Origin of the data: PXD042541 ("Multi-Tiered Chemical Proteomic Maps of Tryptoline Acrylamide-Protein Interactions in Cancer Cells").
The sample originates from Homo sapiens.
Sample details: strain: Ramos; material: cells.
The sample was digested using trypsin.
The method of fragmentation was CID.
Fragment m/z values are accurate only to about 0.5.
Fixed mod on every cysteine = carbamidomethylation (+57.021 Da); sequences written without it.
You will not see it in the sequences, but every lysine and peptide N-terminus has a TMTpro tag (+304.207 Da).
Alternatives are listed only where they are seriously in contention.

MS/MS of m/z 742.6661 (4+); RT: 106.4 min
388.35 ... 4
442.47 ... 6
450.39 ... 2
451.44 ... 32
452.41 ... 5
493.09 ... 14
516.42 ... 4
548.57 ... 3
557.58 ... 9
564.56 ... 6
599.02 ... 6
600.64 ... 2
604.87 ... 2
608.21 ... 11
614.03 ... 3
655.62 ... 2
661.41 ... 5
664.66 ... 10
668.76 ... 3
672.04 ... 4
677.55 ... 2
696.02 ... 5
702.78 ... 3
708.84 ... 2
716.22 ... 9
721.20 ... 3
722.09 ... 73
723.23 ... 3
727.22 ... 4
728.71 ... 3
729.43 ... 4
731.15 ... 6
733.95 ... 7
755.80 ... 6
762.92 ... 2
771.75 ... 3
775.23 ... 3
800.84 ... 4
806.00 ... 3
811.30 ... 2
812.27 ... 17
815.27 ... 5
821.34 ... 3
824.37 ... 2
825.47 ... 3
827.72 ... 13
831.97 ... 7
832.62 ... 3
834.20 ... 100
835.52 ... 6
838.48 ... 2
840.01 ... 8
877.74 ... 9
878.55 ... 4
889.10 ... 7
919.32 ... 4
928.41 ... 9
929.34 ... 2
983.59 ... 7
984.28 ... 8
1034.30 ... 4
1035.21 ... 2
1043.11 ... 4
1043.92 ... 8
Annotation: 834.20 b5-H2O+ | 451.44 y1+ | 493.09 y3++ | 608.21 y5++ | 664.66 y6++ | 557.58 y4++ | 928.41 b15++ | 877.74 b14++ | 452.41 y1+ isotope
First choice: DMATETDASLSTLLTETKK (confident)
Calculated mass: 2966.6304 Da | Mass error: +1.7 ppm | Intensity explained: 38% | Backbone bonds with an ion: 5 of 18 | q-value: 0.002 | From protein: Tudor and KH domain-containing protein (TDRKH, Q9Y2W6) | Residues: 511-529 | Taxon: Homo sapiens | Neutral mass: 2966.635 Da | Residues the ladder does not order: D1-L13, T17-K18